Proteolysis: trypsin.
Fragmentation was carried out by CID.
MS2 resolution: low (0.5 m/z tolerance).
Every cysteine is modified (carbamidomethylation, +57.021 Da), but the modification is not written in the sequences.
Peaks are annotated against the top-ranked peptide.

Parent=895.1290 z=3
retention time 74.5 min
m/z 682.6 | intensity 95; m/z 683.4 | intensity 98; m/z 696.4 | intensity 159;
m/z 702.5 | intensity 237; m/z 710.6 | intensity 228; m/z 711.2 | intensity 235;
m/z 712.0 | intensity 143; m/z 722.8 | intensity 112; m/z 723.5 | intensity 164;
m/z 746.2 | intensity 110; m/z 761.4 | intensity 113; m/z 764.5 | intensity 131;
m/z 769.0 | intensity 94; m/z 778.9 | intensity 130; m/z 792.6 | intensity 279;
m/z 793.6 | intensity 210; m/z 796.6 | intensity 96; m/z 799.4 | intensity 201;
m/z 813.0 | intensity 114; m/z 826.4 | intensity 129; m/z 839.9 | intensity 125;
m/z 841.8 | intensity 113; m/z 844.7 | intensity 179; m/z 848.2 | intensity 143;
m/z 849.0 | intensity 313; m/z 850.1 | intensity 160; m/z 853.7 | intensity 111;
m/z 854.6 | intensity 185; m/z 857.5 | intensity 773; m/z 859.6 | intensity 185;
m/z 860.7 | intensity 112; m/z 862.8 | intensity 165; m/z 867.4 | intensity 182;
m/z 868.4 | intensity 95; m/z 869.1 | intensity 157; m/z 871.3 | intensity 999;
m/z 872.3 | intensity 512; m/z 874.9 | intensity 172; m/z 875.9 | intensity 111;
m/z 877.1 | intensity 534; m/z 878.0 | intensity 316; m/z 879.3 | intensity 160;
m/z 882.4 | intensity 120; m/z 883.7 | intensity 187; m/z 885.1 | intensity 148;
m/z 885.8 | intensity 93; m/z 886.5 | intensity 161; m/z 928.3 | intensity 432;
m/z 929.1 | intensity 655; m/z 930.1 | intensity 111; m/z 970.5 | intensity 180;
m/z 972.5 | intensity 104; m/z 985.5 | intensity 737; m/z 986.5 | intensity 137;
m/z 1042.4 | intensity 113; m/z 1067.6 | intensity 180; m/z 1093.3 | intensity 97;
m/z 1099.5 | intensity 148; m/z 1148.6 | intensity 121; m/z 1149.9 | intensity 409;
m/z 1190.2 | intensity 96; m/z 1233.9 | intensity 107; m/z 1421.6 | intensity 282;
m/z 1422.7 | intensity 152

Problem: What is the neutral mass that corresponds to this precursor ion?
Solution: Result 2682.365 Da; calc: (m/z − 1.00728) × 3.

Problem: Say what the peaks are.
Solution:
- y8, 871.3
- y9 +V, 970.5
- y10 +E, 1099.5
- y17(2+), 929.1
- b8, 826.4
- b14, 1421.6
- b16(2+) +YE, 857.5
- b21(2+), 1148.6
- b23(2+) +VA, 1233.9
- y8+i, 872.3
- b14+i, 1422.7

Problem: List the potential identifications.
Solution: DLLVQVASHGENTGYEVPCLIVAAK [near certain, 99%]

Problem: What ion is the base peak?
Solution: Ion: y8. m/z: 871.3. Corresponds to the last 8 residues (PCLIVAAK), charge 1+.

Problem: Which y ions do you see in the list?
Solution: y8, y9, y10 and y17.